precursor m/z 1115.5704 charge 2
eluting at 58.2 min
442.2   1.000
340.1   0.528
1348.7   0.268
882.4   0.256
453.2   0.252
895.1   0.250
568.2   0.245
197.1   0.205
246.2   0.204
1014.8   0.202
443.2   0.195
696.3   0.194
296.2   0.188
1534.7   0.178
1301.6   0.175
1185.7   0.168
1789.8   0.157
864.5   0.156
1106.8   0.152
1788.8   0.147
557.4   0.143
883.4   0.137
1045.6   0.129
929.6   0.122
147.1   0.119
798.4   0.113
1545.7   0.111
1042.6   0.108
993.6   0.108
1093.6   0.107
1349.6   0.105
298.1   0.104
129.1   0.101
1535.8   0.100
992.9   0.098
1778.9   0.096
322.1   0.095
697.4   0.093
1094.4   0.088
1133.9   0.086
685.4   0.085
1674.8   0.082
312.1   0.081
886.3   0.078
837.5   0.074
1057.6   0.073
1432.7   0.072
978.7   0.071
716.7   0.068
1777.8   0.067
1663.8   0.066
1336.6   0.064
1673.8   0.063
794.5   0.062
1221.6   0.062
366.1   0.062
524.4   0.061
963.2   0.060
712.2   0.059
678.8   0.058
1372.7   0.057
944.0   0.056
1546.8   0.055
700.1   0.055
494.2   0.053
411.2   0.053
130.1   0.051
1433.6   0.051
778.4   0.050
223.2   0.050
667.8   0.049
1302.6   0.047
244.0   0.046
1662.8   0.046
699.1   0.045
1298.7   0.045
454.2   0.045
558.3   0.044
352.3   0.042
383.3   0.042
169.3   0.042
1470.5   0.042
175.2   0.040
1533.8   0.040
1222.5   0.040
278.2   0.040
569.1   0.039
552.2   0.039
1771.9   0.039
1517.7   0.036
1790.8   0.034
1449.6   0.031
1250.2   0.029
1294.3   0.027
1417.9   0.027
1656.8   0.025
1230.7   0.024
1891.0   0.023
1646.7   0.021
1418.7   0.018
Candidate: TTHIDKWYQQMLQDPVVK
ID confidence: almost certain
Formula: C101H156N26O29S
Error: +0.5 ppm
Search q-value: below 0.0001
Protein's organism: Xenopus laevis
Observed mass: 2229.126 Da
Stretches of unproven order: P15-V16
Peak annotations: y1-H2O at 129.1; y1 at 147.1; a2 at 175.2; y2 at 246.2; a3 at 312.1; b3-H2O at 322.1; b3 at 340.1; y4 at 442.2; y4 isotope at 443.2; b4 at 453.2; b4 isotope at 454.2; y5 at 557.4; y5 isotope at 558.3; b5 at 568.2; b5 isotope at 569.1; y6 at 685.4; b6 at 696.3; b6 isotope at 697.4; y7 at 798.4; b7-H2O at 864.5; b7 at 882.4; b7 isotope at 883.4; b14++ at 895.1; y8 at 929.6; b16++ at 992.9; y16++ at 1014.8; b17++ at 1042.6; b8 at 1045.6; y9 at 1057.6; precursor-H2O++ at 1106.8; y10 at 1185.7; b10 at 1301.6; b10 isotope at 1302.6; y11 at 1348.7; y11 isotope at 1349.6; b11 at 1432.7; b11 isotope at 1433.6; y12 at 1534.7; y12 isotope at 1535.8; b12 at 1545.7; b12 isotope at 1546.8; b13-NH3 at 1656.8; y13 at 1662.8; b13 at 1673.8; b14-NH3 at 1771.9; y14 at 1777.8; b14 at 1788.8; b14 isotope at 1789.8; y15 at 1891.0

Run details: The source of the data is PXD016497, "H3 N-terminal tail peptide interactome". This sample is of Xenopus laevis origin. The sample: material: egg extract; extract: biotinylated H3.3 N-terminal tail peptide pull-down, streptavidin beads. Peptides were generated by digestion with trypsin. Spectra were acquired by HCD fragmentation; the instrument was Orbitrap Fusion. MS2 resolution: low (0.5 m/z tolerance).